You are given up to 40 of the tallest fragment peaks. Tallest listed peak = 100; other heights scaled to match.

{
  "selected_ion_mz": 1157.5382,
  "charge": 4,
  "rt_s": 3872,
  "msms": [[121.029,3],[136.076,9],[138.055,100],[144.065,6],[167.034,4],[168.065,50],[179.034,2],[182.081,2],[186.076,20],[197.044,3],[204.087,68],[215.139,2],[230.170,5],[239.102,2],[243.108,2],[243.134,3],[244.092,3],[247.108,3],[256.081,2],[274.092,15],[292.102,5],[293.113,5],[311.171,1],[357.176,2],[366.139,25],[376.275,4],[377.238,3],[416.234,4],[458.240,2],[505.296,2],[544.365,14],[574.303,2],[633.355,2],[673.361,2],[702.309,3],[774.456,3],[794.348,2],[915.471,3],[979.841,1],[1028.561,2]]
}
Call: no peptide assigned
Neutral mass: 4626.124 Da

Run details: The sample was prepared from Homo sapiens. Cross-sectional case-control study comparing the corneal stroma proteome of eyes with low versus high myopia, using lenticules removed during small incision lenticule extraction surgery. Nine eyes per group were pooled into three mixtures per group, labelled with TMT and analysed together in one multiplex split into fractions; key proteins were validated by PRM. Experimental condition: run type: fraction series; material: corneal stroma tissue (surgical lenticule); clinical group: myopia; tmt channels: low myopia (3 pools) and high myopia (3 pools); fraction: fraction 2. Proteolytic enzyme: trypsin. Mass spectrometer Q Exactive, fragmentation HCD.